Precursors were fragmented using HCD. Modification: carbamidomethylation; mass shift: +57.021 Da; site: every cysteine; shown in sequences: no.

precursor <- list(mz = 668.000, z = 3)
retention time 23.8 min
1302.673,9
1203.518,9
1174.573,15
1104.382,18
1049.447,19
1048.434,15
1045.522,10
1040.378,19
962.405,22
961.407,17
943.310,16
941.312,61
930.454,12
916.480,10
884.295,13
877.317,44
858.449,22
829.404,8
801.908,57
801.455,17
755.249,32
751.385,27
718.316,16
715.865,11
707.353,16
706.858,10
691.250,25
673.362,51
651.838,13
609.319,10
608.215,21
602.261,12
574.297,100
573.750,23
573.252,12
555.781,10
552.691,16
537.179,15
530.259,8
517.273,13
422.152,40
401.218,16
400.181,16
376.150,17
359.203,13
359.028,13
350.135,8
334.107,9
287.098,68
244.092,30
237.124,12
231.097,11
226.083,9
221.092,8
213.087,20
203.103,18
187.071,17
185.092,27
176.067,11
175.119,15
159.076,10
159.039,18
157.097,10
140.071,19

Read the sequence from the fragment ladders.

Neutral precursor mass: 2000.978 Da, from m/z 668.000 at charge 3+.

y ions in order from the C-terminus, measured from water plus a proton (19.018):
y1 175.119: +156.101 = R
y3 359.203: +184.084 = a gap, perhaps P + S
y5 517.273: +158.070 = a gap, perhaps A + S, or G + T
y6 574.297: +57.024 = G
y7 673.362: +99.065 = V
y8 801.455: +128.093 = K
y9 916.480: +115.025 = D
y10 1045.522: +129.042 = E
y11 1174.573: +129.051 = E
y12 1302.673: +128.100 = K
From the final y ion to the full peptide (MH+): 699.31 = an unread stretch

b-ion series, N-terminus onward, starting at 1.007 (a proton):
b1 159.039: +158.032 = D with the terminal +43.01
b2 287.098: +128.059 = Q
b3 400.181: +113.083 = L/I

The complement of y 1302.673 lies 300.14 from b 400.181: a gap, perhaps H + Y, or N + W

These steps get as far as [Carbamyl]-DQL[300.14 Da]KEEDKVG[158.070 Da][184.084 Da]R, leaving the gaps open. Mass does not tell L from I, so L stands for either.

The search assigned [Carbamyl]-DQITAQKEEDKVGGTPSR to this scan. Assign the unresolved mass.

TAQ accounts for the 300.14 gap (calc. 300.143).
GT accounts for the 158.070 gap (calc. 158.069).
PS accounts for the 184.084 gap (calc. 184.085).
Whole peptide: calculated 2000.976 Da, measured 2000.978.

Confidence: 99%
Ions assigned: 159.039 is b1; 175.119 is y1; 287.098 is b2; 359.203 is y3; 400.181 is b3; 517.273 is y5; 574.297 is y6; 651.838 is y12 2+; 673.362 is y7; 706.858 is y13-H2O 2+; 707.353 is y13-NH3 2+; 715.865 is y13 2+; 751.385 is y14 2+; 801.455 is y8; 801.908 is y15 2+; 858.449 is y16 2+; 916.480 is y9; 1045.522 is y10; 1174.573 is y11; 1302.673 is y12